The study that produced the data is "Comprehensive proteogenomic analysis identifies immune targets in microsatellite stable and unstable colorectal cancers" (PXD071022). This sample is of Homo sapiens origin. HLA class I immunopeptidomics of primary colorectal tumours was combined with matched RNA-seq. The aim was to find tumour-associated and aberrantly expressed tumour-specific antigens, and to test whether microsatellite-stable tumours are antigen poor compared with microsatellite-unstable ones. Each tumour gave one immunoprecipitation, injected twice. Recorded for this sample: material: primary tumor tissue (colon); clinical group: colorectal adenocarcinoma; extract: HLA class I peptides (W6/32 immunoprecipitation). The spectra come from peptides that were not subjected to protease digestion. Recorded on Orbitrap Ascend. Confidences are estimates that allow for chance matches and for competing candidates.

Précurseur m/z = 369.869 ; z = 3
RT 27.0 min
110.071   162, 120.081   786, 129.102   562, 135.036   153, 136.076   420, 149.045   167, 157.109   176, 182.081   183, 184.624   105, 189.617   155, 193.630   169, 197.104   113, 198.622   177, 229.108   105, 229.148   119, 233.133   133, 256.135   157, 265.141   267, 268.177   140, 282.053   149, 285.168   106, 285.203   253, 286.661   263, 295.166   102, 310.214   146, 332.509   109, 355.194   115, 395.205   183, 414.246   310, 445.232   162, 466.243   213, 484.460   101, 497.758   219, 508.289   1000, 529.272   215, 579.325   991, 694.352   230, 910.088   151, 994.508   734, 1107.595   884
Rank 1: RKEDAGRYL
Conf.: confident
Elemental formula: C47H78N16O15
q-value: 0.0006
Order not shown by the fragments: R1-K2, G6-R7, Y8-L9
Identified fragments: y2 at 295.166, y4 at 508.289, y5 at 579.325, y6 at 694.352, b2 at 285.203, b3 at 414.246, b4 at 529.272, b4^2+ at 265.141, b2-NH3 at 268.177, b3-H2O^2+ at 198.622, b4-H2O^2+ at 256.135, precursor at 1107.595, int AGR at 285.168, immonium Y at 136.076